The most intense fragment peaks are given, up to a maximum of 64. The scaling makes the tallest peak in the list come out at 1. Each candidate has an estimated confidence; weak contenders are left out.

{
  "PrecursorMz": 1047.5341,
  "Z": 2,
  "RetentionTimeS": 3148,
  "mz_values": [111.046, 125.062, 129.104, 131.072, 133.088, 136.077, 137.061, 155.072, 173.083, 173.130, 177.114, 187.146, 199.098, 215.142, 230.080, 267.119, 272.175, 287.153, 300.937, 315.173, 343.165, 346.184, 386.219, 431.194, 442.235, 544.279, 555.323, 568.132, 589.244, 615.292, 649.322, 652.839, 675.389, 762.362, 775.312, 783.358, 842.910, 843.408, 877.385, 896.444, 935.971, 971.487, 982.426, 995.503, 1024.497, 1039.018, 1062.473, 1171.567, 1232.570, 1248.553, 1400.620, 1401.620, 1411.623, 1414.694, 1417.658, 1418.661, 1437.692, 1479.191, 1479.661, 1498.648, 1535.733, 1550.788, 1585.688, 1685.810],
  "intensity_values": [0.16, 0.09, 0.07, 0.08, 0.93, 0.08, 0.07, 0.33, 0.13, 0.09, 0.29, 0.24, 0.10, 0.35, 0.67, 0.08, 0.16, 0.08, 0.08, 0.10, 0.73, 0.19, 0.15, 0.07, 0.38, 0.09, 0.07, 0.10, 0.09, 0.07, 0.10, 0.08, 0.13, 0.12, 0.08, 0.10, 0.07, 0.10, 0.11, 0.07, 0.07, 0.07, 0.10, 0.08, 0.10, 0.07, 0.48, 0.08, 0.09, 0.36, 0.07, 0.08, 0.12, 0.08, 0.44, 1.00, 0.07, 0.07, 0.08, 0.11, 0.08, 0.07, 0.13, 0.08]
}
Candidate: STQNILDAANAVINHNNER (90%)
Elemental formula: C85H140N30O32 | Calculated monoisotopic mass: 2093.0250 Da | Precursor error: +13.7 ppm | Cleavages seen: 6 of 18 | Neutral mass: 2093.054 Da | Residues whose order the peaks leave open: S1-N4, D7-A11, N14-R19
Assigned peaks:
  431.19 b(4)
  544.28 b(5)
  652.84 y(12)-H2O^2
  783.36 y(6)
  896.44 y(7)
  995.50 y(8)
  1039.02 parent-NH3^2
  1437.69 y(13)
  1550.79 y(14)

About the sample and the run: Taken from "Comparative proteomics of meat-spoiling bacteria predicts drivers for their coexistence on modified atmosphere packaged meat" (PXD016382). Sample conditions: material: bacterial cells; medium: meat simulation medium; time: exponential growth phase. Proteolysis was carried out with trypsin. Tandem mass spectra were obtained on Q Exactive HF-X by means of HCD fragmentation.